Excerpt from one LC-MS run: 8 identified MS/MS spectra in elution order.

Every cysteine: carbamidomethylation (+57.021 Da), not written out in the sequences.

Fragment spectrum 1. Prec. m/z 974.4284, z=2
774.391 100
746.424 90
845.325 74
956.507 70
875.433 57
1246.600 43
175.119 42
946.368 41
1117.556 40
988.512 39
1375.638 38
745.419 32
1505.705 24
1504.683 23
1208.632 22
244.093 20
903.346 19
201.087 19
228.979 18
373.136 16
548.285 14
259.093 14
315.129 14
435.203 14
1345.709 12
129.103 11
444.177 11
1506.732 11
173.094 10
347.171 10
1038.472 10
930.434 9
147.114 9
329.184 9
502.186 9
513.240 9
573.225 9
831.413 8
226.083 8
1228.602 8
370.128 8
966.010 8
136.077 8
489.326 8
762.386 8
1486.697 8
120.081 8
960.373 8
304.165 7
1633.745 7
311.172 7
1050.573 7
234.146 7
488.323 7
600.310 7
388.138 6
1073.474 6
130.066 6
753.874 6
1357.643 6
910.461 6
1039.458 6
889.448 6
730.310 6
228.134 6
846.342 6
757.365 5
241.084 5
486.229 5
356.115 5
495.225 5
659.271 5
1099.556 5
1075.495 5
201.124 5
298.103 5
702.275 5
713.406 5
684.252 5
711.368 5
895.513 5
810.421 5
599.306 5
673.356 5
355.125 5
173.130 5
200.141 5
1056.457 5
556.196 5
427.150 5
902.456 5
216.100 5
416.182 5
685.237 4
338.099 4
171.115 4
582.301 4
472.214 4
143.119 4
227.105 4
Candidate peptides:
  AENEEEEELTPELMER, 0.99
Precursor mass error: +0.4 ppm | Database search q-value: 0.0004 | Residues whose order the peaks leave open: A1-E2, P11-E12
Ion assignments: {"173.094": "a2", "175.119": "y1", "201.087": "b2", "298.103": "b3-NH3", "304.165": "y2", "315.129": "b3", "355.125": "int. ENE-H2O", "370.128": "int. EEE-H2O", "373.136": "int. ENE", "388.138": "int. EEE", "427.150": "b4-NH3", "435.203": "y3", "444.177": "b4", "548.285": "y4", "556.196": "b5-NH3", "573.225": "b5", "684.252": "b6-H2O", "685.237": "b6-NH3", "757.365": "y6-NH3", "774.391": "y6", "875.433": "y7", "988.512": "y8", "1099.556": "y9-H2O", "1117.556": "y9", "1228.602": "y10-H2O", "1246.600": "y10", "1357.643": "y11-H2O", "1375.638": "y11", "1486.697": "y12-H2O", "1504.683": "y12", "1633.745": "y13"}

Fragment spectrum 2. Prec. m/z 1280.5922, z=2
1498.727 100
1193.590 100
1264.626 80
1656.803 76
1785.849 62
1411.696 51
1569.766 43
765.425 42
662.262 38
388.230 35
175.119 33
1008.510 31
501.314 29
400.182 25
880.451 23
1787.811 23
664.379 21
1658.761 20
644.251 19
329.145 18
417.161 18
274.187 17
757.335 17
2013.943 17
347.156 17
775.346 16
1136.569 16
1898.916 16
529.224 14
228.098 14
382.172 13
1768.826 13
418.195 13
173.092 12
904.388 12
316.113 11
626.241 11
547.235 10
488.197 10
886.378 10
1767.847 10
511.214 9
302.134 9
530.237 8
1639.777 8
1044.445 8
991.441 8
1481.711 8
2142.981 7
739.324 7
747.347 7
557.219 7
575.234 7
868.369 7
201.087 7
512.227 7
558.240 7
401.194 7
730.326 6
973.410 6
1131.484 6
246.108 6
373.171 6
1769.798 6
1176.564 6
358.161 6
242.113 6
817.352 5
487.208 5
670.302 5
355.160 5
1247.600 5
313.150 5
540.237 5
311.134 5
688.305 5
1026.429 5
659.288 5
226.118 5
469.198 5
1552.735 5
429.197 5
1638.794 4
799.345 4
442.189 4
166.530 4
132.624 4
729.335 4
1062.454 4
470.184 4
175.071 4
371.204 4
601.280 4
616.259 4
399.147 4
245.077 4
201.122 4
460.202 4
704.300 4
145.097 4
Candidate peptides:
  SSATAEDIESASFAGQQDTYLNVR, 0.99
Precursor mass error: -1.0 ppm | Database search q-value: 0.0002 | Residues whose order the peaks leave open: none
Ion assignments: {"145.097": "int. AT-CO", "173.092": "int. AT", "175.071": "b2", "175.119": "y1", "201.087": "int. AE", "228.098": "b3-H2O", "245.077": "int. ED", "246.108": "b3", "274.187": "y2", "302.134": "int. TAE", "316.113": "int. AED", "329.145": "b4-H2O", "347.156": "b4", "358.161": "int. EDI", "371.204": "y3-NH3", "373.171": "int. ATAE", "388.230": "y3", "400.182": "b5-H2O", "417.161": "int. TAED", "418.195": "b5", "429.197": "int. AEDI", "501.314": "y4", "529.224": "b6-H2O", "547.235": "b6", "644.251": "b7-H2O", "662.262": "b7", "664.379": "y5", "747.347": "a8", "757.335": "b8-H2O", "765.425": "y6", "775.346": "b8", "880.451": "y7", "886.378": "b9-H2O", "904.388": "b9", "973.410": "b10-H2O", "1008.510": "y8", "1044.445": "b11-H2O", "1062.454": "b11", "1131.484": "b12-H2O", "1136.569": "y9", "1176.564": "y10-NH3", "1193.590": "y10", "1247.600": "y11-NH3", "1264.626": "y11", "1411.696": "y12", "1481.711": "y13-NH3", "1498.727": "y13", "1552.735": "y14-NH3", "1569.766": "y14", "1638.794": "y15-H2O", "1639.777": "y15-NH3", "1656.803": "y15", "1768.826": "y16-NH3", "1785.849": "y16", "1898.916": "y17", "2013.943": "y18", "2142.981": "y19"}

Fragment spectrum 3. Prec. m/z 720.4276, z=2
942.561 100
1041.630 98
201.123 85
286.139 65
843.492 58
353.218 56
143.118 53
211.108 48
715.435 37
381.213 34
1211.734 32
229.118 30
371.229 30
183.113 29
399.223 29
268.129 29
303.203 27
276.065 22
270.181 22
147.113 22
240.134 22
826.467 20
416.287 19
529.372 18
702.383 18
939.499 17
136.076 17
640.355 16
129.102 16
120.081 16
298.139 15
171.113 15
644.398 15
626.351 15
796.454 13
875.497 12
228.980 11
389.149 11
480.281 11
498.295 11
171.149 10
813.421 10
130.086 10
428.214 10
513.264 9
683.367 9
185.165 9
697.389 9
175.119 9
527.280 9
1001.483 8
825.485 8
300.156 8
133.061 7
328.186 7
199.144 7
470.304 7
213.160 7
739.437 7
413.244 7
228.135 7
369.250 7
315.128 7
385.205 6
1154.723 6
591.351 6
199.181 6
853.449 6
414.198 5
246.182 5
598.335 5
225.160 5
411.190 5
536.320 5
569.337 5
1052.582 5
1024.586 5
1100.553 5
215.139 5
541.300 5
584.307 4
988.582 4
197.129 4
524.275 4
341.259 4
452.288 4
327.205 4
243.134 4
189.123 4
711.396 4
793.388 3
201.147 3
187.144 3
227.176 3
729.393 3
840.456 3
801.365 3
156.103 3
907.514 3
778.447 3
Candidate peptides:
  EVGIVVQADLIGVK, 0.99
Precursor mass error: +0.8 ppm | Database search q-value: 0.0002 | Residues whose order the peaks leave open: E1-V2
Ion assignments: {"129.102": "y1-H2O", "130.086": "y1-NH3", "143.118": "int. GI-CO", "147.113": "y1", "171.113": "int. GI", "171.149": "int. VV-CO", "185.165": "int. IV-CO", "199.144": "int. VV", "199.181": "int. LI-CO", "201.123": "a2", "211.108": "b2-H2O", "213.160": "int. IV", "227.176": "int. LI", "228.135": "int. VQ", "229.118": "b2", "246.182": "y2", "268.129": "b3-H2O", "270.181": "int. VGI", "286.139": "b3", "300.156": "int. ADL", "303.203": "y3", "315.128": "int. QAD", "327.205": "int. VVQ", "369.250": "int. VGIV", "371.229": "a4", "381.213": "b4-H2O", "399.223": "b4", "413.244": "y8-H2O++", "414.198": "int. VQAD", "416.287": "y4", "428.214": "int. QADL", "480.281": "b5-H2O", "498.295": "b5", "529.372": "y5", "644.398": "y6", "715.435": "y7", "778.447": "b8-H2O", "796.454": "b8", "825.485": "y8-H2O", "826.467": "y8-NH3", "843.492": "y8", "942.561": "y9", "1041.630": "y10", "1154.723": "y11", "1211.734": "y12"}
Probably co-isolated: DCLIGYGAAM(ox)LIK, 2+, precursor 720.86. Ions: b2 276.065, b3 389.149, y5 591.351, y9 939.499, y10 1052.582

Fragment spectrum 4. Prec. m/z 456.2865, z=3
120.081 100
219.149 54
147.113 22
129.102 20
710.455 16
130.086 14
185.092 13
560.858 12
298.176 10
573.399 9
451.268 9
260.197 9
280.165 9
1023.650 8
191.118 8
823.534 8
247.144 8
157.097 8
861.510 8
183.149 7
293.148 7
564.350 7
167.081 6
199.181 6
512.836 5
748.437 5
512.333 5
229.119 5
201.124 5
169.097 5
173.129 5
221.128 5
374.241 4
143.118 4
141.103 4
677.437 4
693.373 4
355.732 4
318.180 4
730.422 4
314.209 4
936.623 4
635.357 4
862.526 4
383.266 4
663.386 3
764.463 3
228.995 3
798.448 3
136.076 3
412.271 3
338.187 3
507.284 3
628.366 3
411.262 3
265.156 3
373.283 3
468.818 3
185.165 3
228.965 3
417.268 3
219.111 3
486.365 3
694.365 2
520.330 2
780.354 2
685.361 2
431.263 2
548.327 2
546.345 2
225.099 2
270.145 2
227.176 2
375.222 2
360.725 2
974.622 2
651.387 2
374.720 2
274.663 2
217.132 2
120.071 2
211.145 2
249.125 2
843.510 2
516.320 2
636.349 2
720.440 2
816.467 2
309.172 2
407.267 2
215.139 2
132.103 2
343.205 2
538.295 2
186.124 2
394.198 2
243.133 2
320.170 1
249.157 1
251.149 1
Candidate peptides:
  VFPSLIHSLLLK, 0.99
Precursor mass error: -0.5 ppm | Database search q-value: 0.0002 | Residues whose order the peaks leave open: V1-F2
Ion assignments: {"120.081": "imm. F", "129.102": "y1-H2O", "130.086": "y1-NH3", "147.113": "y1", "157.097": "int. PS-CO", "167.081": "int. PS-H2O", "173.129": "int. SL-CO", "185.092": "int. PS", "199.181": "int. LI-CO", "201.124": "int. SL", "219.149": "a2", "225.099": "int. HS", "227.176": "int. LI", "247.144": "b2", "251.149": "int. IH", "260.197": "y2", "280.165": "int. PSL-H2O", "298.176": "int. PSL", "314.209": "int. SLI", "355.732": "y6++", "373.283": "y3", "374.241": "y10+++", "411.262": "int. PSLI", "412.271": "y7++", "451.268": "int. SLIH", "468.818": "y8++", "486.365": "y4", "512.333": "y9++", "512.836": "y9++ iso1", "560.858": "y10++", "573.399": "y5", "710.455": "y6", "823.534": "y7", "936.623": "y8", "1023.650": "y9"}

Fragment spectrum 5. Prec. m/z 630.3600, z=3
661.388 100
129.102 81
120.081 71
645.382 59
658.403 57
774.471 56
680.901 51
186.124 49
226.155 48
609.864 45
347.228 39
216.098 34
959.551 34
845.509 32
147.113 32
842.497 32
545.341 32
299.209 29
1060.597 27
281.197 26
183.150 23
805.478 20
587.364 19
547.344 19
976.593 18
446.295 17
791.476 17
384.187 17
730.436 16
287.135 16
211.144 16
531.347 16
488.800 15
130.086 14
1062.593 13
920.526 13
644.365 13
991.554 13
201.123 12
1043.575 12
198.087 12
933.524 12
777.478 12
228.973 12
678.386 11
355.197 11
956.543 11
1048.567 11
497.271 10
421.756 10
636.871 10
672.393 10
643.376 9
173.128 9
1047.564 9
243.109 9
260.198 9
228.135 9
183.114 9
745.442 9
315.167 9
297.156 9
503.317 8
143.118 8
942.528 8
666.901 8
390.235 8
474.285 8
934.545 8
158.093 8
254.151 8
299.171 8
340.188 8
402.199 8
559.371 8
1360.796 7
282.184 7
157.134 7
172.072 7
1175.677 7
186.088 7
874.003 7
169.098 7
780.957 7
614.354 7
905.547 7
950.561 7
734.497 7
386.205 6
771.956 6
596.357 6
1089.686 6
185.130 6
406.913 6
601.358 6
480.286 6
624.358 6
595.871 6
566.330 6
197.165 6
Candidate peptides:
  RGLFLAFQNPIEISGVK, 0.99
Precursor mass error: +0.6 ppm | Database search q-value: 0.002 | Residues whose order the peaks leave open: R1-F4, I11-E12, S14-V16
Ion assignments: {"120.081": "imm. F", "129.102": "y1-H2O", "130.086": "y1-NH3", "147.113": "y1", "390.235": "y4", "421.756": "y8++", "474.285": "b4", "503.317": "y5", "559.371": "a5", "587.364": "b5", "614.354": "y6-H2O", "624.358": "prec-H2O+++", "658.403": "b6", "745.442": "y7", "777.478": "a7", "805.478": "b7", "842.497": "y8", "933.524": "b8", "956.543": "y9", "1047.564": "b9", "1048.567": "b9 iso1"}

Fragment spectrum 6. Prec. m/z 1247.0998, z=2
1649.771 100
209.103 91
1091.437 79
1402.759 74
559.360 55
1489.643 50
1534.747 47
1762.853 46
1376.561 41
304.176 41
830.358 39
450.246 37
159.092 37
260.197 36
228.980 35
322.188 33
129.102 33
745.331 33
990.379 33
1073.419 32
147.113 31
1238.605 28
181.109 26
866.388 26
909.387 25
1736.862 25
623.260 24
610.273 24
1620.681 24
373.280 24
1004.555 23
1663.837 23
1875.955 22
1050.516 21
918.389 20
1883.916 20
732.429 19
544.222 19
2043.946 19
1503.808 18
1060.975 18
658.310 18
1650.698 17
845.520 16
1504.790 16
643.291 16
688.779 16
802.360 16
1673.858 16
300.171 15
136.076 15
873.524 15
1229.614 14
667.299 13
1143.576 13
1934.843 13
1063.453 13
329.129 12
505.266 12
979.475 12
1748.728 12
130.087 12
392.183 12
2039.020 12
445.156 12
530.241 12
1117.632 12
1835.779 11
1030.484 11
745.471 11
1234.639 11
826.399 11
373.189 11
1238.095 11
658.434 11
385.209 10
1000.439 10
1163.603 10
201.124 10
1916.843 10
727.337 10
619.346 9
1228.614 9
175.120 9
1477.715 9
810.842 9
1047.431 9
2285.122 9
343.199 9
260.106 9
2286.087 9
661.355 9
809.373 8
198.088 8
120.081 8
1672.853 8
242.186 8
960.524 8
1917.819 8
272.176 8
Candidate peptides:
  HALQCGYCTPGMIMQSVWLLK, 0.99
Precursor mass error: +0.5 ppm | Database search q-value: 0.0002 | Residues whose order the peaks leave open: H1-A2, P10-G11
Ion assignments: {"129.102": "y1-H2O", "130.087": "y1-NH3", "136.076": "imm. Y", "147.113": "y1", "159.092": "imm. W", "181.109": "a2", "209.103": "b2", "242.186": "y2-H2O", "260.106": "int. MQ", "260.197": "y2", "272.176": "int. WL-CO", "300.171": "int. WL", "304.176": "b3-H2O", "322.188": "b3", "373.189": "int. IMQ", "373.280": "y3", "450.246": "b4", "559.360": "y4", "610.273": "b5", "623.260": "b11++", "658.310": "int. PGMIMQ", "658.434": "y5", "667.299": "b6", "688.779": "b12++", "745.331": "b13++", "745.471": "y6", "810.842": "b14++", "830.358": "b7", "873.524": "y7", "909.387": "b16-H2O++", "918.389": "b16++", "990.379": "b8", "1004.555": "y8", "1060.975": "b18++", "1073.419": "b9-H2O", "1091.437": "b9", "1117.632": "y9", "1238.095": "prec-H2O++", "1238.605": "prec-NH3++", "1376.561": "b12", "1402.759": "y12", "1489.643": "b13", "1503.808": "y13", "1620.681": "b14", "1663.837": "y14", "1748.728": "b15", "1835.779": "b16", "1883.916": "y16", "1916.843": "b17-H2O", "1917.819": "b17-NH3", "1934.843": "b17", "2043.946": "y17", "2285.122": "y19"}

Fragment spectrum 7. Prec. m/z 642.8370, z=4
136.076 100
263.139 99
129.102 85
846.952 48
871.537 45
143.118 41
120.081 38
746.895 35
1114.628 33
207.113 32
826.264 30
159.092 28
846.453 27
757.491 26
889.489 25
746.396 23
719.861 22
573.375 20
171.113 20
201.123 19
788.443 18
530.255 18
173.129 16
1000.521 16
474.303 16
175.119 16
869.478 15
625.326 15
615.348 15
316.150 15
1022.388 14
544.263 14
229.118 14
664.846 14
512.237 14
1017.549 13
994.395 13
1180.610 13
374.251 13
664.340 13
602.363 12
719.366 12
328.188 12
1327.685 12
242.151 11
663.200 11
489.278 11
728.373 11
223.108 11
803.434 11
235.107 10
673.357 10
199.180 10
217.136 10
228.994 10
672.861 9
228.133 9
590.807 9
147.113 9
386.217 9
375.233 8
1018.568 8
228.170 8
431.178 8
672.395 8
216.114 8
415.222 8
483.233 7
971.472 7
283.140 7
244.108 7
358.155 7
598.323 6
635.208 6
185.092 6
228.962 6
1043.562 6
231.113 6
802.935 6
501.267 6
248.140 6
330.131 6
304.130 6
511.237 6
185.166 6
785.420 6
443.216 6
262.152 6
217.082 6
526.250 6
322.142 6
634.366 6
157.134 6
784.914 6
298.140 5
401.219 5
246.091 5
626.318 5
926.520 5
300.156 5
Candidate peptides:
  VKPSLSQEMIQFYQTWIDKAR, 0.99
Precursor mass error: -0.7 ppm | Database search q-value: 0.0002 | Residues whose order the peaks leave open: V1-K2, P3-E8, K19-A20
Ion assignments: {"120.081": "imm. F", "136.076": "imm. Y", "159.092": "imm. W", "175.119": "y1", "228.170": "b2", "374.251": "y3", "401.219": "int. TWI", "489.278": "y4", "590.807": "y9++", "602.363": "y5", "664.340": "y10++", "664.846": "y10++ iso1", "719.366": "y11-H2O++", "719.861": "y11-NH3++", "728.373": "y11++", "784.914": "y12++", "785.420": "y12++ iso1", "788.443": "y6", "869.478": "b8", "889.489": "y7", "1000.521": "b9", "1017.549": "y8", "1180.610": "y9", "1327.685": "y10"}

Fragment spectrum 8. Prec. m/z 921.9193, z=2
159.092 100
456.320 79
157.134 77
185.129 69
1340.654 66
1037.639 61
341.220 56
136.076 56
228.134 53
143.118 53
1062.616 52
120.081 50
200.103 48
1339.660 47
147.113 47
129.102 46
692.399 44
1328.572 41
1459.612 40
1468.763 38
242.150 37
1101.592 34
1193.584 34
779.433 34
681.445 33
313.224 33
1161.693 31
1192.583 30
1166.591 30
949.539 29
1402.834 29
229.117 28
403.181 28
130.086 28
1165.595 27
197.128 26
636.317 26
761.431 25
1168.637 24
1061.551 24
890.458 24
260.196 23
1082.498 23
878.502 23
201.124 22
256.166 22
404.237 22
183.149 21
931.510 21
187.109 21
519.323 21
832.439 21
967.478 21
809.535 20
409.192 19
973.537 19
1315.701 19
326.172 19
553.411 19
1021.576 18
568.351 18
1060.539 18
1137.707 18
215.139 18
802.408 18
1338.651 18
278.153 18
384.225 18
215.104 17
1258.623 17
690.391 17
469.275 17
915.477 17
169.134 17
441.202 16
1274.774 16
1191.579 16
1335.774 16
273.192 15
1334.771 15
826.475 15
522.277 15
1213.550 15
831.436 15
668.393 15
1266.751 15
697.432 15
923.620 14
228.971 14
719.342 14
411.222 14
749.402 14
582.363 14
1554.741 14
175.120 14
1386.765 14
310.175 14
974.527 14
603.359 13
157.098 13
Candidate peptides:
  ALAQMDMDSMINLMMK, 0.99
Precursor mass error: +1.2 ppm | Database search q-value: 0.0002 | Residues whose order the peaks leave open: A1-L2, S9-M10
Ion assignments: {"129.102": "y1-H2O", "130.086": "y1-NH3", "147.113": "y1", "157.134": "a2", "185.129": "b2", "256.166": "b3", "278.153": "y2", "384.225": "b4", "409.192": "y3", "522.277": "y4", "636.317": "y5", "749.402": "y6", "967.478": "y8", "1082.498": "y9", "1213.550": "y10", "1328.572": "y11", "1459.612": "y12"}
Probably co-isolated: VGAVIAGLVIAVSPALTYK, 2+, precursor 921.56. Ions: b2 157.098, b3 228.134, y2 310.175, y3 411.222, y6 692.399, y7 779.433, y8 878.502, y9 949.539, y10 1062.616, y11 1161.693, y12 1274.774, y14 1402.834

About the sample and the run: The protein sample was treated with trypsin for digestion. Acquisition details: instrument Orbitrap Exploris 480, fragmentation HCD.